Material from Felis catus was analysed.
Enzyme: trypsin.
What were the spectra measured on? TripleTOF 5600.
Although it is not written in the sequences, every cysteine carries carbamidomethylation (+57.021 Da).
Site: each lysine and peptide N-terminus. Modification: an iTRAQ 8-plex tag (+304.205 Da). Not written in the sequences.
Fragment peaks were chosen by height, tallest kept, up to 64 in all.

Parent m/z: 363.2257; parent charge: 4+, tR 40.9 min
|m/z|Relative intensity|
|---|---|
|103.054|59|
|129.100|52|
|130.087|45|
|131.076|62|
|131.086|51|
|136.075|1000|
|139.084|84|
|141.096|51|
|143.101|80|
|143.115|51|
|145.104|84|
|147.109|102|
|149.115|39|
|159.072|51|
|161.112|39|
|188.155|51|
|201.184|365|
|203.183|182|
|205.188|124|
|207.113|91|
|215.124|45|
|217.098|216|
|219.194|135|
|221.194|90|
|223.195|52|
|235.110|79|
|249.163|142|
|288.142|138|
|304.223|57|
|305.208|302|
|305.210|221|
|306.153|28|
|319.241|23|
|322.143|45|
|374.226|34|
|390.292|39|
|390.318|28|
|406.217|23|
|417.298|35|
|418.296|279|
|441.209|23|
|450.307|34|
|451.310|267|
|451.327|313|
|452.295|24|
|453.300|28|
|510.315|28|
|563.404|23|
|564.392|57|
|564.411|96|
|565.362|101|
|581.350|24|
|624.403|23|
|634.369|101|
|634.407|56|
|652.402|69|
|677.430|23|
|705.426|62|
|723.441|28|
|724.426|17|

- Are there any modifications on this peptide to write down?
  No, there is none to report.

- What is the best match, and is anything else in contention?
  IFSAYIK
Reliability: secure

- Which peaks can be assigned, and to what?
  136.08 [immonium Y], 418.30 [b1], 451.31 [y1], 565.36 [b2], 564.41 [y2], 652.40 [b3], 705.43 [b4-H2O], 322.14 [int SAY], 723.44 [b4], 624.40 [a3]

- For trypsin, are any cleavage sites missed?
  None present.

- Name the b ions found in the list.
  b1, b2, b3 and b4.